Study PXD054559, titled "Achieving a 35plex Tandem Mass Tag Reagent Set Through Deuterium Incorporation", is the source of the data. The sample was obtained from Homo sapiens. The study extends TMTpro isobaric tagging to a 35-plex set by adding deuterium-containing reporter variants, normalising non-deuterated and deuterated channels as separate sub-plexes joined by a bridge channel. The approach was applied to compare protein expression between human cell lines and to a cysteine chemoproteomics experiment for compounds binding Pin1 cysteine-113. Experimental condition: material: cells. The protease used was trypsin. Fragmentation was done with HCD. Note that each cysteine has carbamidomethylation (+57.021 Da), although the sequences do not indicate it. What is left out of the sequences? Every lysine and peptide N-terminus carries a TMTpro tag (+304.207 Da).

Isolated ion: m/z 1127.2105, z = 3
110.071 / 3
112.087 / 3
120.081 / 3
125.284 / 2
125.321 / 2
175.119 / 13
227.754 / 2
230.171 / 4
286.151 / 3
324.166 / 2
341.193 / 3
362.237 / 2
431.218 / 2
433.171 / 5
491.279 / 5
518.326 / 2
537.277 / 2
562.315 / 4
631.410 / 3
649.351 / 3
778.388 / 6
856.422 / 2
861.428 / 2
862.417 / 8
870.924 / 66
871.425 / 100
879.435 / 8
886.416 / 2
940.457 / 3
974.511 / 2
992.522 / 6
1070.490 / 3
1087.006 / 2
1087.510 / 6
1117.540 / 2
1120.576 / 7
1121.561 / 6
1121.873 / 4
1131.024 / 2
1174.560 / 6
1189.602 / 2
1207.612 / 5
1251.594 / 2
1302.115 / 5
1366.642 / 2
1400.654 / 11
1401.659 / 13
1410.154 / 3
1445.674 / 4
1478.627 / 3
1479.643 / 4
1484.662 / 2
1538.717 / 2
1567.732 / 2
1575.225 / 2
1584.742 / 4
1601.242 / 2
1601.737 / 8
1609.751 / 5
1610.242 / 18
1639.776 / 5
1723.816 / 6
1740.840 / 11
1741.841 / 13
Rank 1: GEASETLQSPGYDPSRPESFFQQSFQR (prob. 0.99)
PTMs: only the fixed ones | Theoretical neutral mass: 3378.6078 Da | Bond coverage: 15 of 26 | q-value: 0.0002 | Organism: Homo sapiens | Precursor neutral mass: 3378.610 Da | Order not shown by the fragments: P10-D13, P14-R16, P17-E18, S19-F20, F21-Q23, S24-Q26
Labelled peaks: 871.425 -> y14++ 13C, 870.924 -> y14++, 1401.659 -> y11 13C, 1741.841 -> y14 13C, 175.119 -> y1, 1400.654 -> y11, 1740.840 -> y14, 879.435 -> b6, 862.417 -> y14-NH3++, 1120.576 -> b8, 778.388 -> b5, 1723.816 -> y14-NH3, 992.522 -> b7, 1174.560 -> y9, 491.279 -> b2, 1207.612 -> b9, 1639.776 -> b13, 433.171 -> internal PGYD, 562.315 -> b3, 341.193 -> internal PSR, 649.351 -> b4, 120.081 -> imm F, 940.457 -> y7, 112.087 -> imm R-NH3, 286.151 -> y2-NH3, 861.428 -> b6-H2O, 362.237 -> b1, 1087.006 -> y18++, 537.277 -> y4, 974.511 -> b7-H2O, 324.166 -> y5-H2O++, 1189.602 -> b9-H2O